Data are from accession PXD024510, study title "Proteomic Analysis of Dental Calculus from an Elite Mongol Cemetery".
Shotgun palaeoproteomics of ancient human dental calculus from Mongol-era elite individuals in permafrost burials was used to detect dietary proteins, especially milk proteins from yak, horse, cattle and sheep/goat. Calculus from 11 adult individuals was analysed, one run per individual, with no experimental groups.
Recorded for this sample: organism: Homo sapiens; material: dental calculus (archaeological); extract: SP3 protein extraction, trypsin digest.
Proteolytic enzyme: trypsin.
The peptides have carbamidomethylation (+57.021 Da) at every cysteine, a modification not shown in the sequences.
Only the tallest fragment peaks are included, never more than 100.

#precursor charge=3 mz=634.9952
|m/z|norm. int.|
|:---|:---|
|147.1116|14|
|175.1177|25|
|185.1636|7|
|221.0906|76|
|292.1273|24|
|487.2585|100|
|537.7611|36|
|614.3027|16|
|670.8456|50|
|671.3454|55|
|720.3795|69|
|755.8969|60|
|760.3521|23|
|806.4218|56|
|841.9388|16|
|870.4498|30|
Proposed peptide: YGATAVLVRPDGTDGPSAR
Estimated probability: 99%
Chemical formula: C81H131N25O28 | Precursor error: +2.2 ppm
Ions assigned: y5 (487.26), b2 (221.09), y14²⁺ (720.38), y15²⁺ (755.90), y16²⁺ (806.42), y13²⁺ isotope (671.35), y13²⁺ (670.85), y18²⁺ (870.45), y1 (175.12), b3 (292.13), y8 (760.35), y17²⁺ (841.94), y12²⁺ (614.30)